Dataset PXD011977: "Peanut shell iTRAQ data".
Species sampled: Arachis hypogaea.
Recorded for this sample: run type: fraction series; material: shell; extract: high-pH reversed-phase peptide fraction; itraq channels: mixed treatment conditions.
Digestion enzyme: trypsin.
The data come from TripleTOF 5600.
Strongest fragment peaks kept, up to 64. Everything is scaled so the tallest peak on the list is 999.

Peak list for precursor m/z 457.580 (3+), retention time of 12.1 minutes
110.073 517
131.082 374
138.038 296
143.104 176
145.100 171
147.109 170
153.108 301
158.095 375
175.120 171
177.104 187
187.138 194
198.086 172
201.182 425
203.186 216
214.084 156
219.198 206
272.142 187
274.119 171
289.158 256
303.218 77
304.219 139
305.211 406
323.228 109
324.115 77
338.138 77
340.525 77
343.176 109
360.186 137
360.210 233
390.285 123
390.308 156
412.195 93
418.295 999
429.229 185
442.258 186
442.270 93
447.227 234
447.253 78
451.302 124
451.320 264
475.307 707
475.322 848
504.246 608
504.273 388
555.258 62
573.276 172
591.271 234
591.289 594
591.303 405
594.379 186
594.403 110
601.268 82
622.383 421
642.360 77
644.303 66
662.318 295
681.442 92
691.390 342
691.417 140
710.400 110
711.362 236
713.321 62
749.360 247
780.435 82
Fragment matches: y1 +R 175.120, y3 +GG 289.158, y5 +SA 447.227, y6 +G 504.246, y7 +S 591.289, y8 +A 662.318, y9 +S 749.360, b1 +[+304.2054]-L 418.295, b2 +G 475.322, b3 +F 622.383, y1-NH3 158.095, y4-NH3 343.176, y7-H2O 573.276, y8-H2O 644.303, b4-H2O 691.417, a1 390.308, a3 594.403, intact tag 305.211
Putative IDs:
#1 [+304.2054]-LGFSASGSAGGR | confident
Formula: C51[13C]7H95N18[15N]O19
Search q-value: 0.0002
Organism: Arachis hypogaea
Order not shown by the fragments: S8-A9